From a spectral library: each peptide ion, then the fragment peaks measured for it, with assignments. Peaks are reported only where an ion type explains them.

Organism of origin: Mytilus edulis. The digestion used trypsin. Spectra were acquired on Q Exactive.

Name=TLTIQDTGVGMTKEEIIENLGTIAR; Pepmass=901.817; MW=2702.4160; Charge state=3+
#,peak_mz,I (%),assignment
1,187.143,100,a(2)
2,197.128,6,b(2)-H2O
3,215.138,66,b(2)
4,242.148,11,internal-IQ
5,244.091,11,internal-QD
6,298.175,36,b(3)-H2O
7,316.185,18,b(3)
8,517.308,36,y(5)
9,744.433,30,y(7)
10,873.474,69,y(8)
11,887.966,36,y(16)++
12,966.013,11,y(18)++
13,986.551,73,y(9)
14,1016.526,17,y(19)++
15,1074.035,13,y(20)++
16,1099.641,31,y(10)
17,1129.064,11,y(21)-H2O++
18,1129.562,34,y(21)-NH3++
19,1138.066,14,y(21)++
20,1228.680,27,y(11)
21,1245.135,11,y(23)++
22,1357.722,42,y(12)
23,1586.847,13,y(14)
24,1587.839,17,y(14) isotope
25,1774.954,25,y(16)
END
Certainty: confident

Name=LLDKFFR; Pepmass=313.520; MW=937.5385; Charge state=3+
#,peak_mz,I (%),assignment
1,84.081,15,imm. K-NH3
2,86.096,100,imm. L/I
3,88.039,1,imm. D
4,120.080,7,imm. F
5,158.092,3,y(1)-NH3
6,175.118,9,y(1)
7,199.180,4,a(2)
8,244.128,3,internal-DK
9,290.664,7,y(4)-NH3++
10,299.176,6,y(4)++
11,305.159,3,y(2)-NH3
12,322.186,10,y(2)
13,356.691,6,y(5)++
14,413.234,1,y(6)++
15,469.254,29,y(3)
16,597.348,14,y(4)
17,695.348,1,y(5)-NH3
18,712.373,14,y(5)
END
Certainty: confident

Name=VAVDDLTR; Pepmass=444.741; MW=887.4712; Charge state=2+
#,peak_mz,I (%),assignment
1,72.081,100,imm. V
2,74.060,7,imm. T
3,86.096,43,imm. L/I
4,88.039,4,imm. D
5,143.117,49,a(2)
6,171.112,29,b(2)
7,175.118,9,y(1)
8,215.100,1,internal-VD
9,259.138,4,y(2)-NH3
10,276.165,1,y(2)
11,330.127,3,internal-VDD
12,389.248,14,y(3)
13,504.275,20,y(4)
14,602.276,1,y(5)-NH3
15,619.301,28,y(5)
16,718.368,32,y(6)
17,789.406,21,y(7)
END
Certainty: confident

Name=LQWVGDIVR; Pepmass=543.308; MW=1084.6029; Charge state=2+
#,peak_mz,I (%),assignment
1,84.044,4,imm. Q-NH3
2,86.096,100,imm. L/I
3,101.071,3,imm. Q
4,158.092,2,y(1)-NH3
5,159.091,12,imm. W
6,175.118,19,y(1)
7,214.154,4,a(2)
8,225.122,17,b(2)-NH3
9,242.149,39,b(2)
10,257.160,4,y(2)-NH3
11,272.122,4,internal-VGD
12,274.186,3,y(2)
13,286.138,3,internal-GDI
14,385.207,4,internal-VGDI
15,387.270,26,y(3)
16,411.200,1,b(3)-NH3
17,428.226,5,b(3)
18,458.201,2,internal-WVGD
19,477.760,11,y(8)-H2O++
20,502.298,4,y(4)
21,559.317,41,y(5)
22,658.385,36,y(6)
23,827.438,3,y(7)-NH3
24,844.464,95,y(7)
25,955.491,9,y(8)-NH3
26,972.527,2,y(8)
END
Certainty: confident

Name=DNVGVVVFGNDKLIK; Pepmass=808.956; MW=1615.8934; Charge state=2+
#,peak_mz,I (%),assignment
1,120.080,42,imm. F
2,129.102,25,y(1)-H2O
3,147.112,14,y(1)
4,202.081,14,a(2)
5,212.066,14,b(2)-H2O
6,213.049,11,b(2)-NH3
7,230.076,100,b(2)
8,256.165,16,internal-VGV
9,329.145,30,b(3)
10,369.138,31,b(4)-NH3
11,386.165,62,b(4)
12,434.165,14,internal-FGND
13,457.238,15,a(5)
14,468.207,18,b(5)-NH3
15,485.233,35,b(5)
16,501.375,17,y(4)
17,567.275,18,b(6)-NH3
18,584.306,12,b(6)
19,665.361,29,b(7)-H2O
20,666.350,11,b(7)-NH3
21,787.466,33,y(7)
22,934.532,83,y(8)
23,1033.598,57,y(9)
24,1132.669,86,y(10)
25,1288.757,46,y(12)
END
Certainty: confident

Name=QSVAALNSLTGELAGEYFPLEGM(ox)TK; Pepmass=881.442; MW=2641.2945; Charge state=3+
#,peak_mz,I (%),assignment
1,188.101,9,a(2)
2,198.087,9,b(2)-H2O
3,216.097,12,b(2)
4,258.108,8,internal-AGE
5,288.118,11,internal-TGE
6,298.138,9,b(3)-NH3
7,315.165,17,b(3)
8,340.187,9,internal-PLE
9,350.132,8,internal-GEY
10,369.176,20,b(4)-NH3
11,386.203,8,b(4)
12,387.190,8,y(7)-H2O++
13,388.219,9,y(4)-CH4SO
14,396.201,11,y(7)++
15,439.228,9,b(5)-H2O
16,440.213,29,b(5)-NH3
17,452.215,34,y(4)
18,457.238,9,b(5)
19,517.260,9,y(5)-CH4SO
20,570.319,11,b(6)
21,581.254,9,y(5)
22,694.334,16,y(6)
23,727.399,88,y(7)-CH4SO
24,773.383,9,y(7)-H2O
25,791.395,100,y(7)
26,866.477,10,b(9)-H2O
27,874.459,29,y(8)-CH4SO
28,938.466,47,y(8)
29,1037.527,21,y(9)-CH4SO
30,1101.524,30,y(9)
31,1153.578,9,b(12)-H2O
32,1154.560,21,b(12)-NH3
33,1171.590,24,b(12)
34,1223.596,29,y(11)-CH4SO
35,1294.622,21,y(12)-CH4SO
36,1358.620,11,y(12)
END
Certainty: confident